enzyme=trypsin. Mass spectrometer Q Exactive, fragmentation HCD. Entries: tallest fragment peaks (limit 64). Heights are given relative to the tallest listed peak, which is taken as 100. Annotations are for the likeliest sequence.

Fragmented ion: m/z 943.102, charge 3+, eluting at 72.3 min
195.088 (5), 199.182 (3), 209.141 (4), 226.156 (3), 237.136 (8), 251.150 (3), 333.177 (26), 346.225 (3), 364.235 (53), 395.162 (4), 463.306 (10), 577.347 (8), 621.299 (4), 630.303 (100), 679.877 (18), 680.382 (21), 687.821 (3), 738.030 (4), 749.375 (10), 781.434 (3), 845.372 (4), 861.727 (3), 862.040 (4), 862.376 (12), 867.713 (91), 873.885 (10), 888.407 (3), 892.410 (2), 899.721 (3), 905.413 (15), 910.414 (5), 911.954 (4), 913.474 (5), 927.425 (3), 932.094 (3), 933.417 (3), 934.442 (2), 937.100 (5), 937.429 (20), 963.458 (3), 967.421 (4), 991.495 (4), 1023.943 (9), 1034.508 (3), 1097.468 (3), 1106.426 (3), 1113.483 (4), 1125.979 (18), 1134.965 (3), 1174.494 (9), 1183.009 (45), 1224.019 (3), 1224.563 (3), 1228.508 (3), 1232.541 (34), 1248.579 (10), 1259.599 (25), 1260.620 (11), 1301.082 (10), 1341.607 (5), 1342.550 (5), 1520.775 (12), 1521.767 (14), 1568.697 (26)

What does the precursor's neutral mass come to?
Mass (neutral) 2826.284 Da, computed as (m/z − 1.00728) × 3.

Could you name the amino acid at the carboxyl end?
Lysine, i.e. K.

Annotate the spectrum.
y3 (333.18), y8 (892.41), y9 (963.46), y12 (1259.60), y12^2+ (630.30), y13^2+ (687.82), y16^2+ (845.37), y17^2+ (873.89), y20^2+ (1023.94), y21^2+ (1097.47), y22^2+ (1125.98), y23^2+ (1183.01), y24^2+ (1232.54), y25^2+ (1301.08), y25^3+ (867.71), y26^3+ (905.41), b3 (364.24), b4 (463.31), b5 (577.35), b7 (781.43), b15 (1568.70), y12-H2O^2+ (621.30), y23-NH3^2+ (1174.49), y24-NH3^2+ (1224.02), b3-H2O (346.23), b17-H2O^2+ (888.41), a2 (199.18), precursor-H2O^3+ (937.10), precursor-NH3^3+ (937.43), internal HV-CO (209.14), internal HV (237.14), internal LH (251.15)

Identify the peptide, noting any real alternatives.
ILHVNGFNGEGGEEDPQAARSNSDGEK
Probability: 0.99